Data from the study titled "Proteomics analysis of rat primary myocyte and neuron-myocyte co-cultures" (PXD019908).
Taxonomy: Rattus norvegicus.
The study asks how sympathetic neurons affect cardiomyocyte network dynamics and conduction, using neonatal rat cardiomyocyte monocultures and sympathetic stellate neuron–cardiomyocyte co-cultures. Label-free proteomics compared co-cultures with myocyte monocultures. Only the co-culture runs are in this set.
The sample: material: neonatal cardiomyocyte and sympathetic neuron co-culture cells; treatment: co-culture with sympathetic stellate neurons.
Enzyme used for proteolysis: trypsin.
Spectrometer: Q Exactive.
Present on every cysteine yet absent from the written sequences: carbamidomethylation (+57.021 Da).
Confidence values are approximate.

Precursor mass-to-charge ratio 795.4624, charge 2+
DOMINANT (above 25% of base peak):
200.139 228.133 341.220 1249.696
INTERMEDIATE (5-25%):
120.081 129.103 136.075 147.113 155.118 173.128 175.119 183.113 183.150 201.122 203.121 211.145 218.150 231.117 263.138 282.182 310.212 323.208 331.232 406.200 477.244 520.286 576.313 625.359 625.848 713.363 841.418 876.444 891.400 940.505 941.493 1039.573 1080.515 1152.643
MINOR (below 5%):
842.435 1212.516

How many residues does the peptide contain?
15 residues.

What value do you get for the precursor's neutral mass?
Evaluating 2 × (m/z − 1.00728) gives 1588.910 Da.

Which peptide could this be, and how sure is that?
NLLPIVVQHVAGSSR [99%]

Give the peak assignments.
1249.696  y12
228.133  b2
200.139  a2
341.220  b3
625.359  y12 2+
940.505  y9
841.418  y8
211.145  int LP
310.212  int PIV
713.363  y7
1039.573  y10
183.150  int LP-CO
477.244  y5
576.313  y6
520.286  y10 2+
175.119  y1
1152.643  y11
323.208  b3-H2O
406.200  y4

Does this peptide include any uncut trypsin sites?
No.

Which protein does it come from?
Myb-binding protein 1A (Mybbp1a, O35821), residues 1008 to 1022.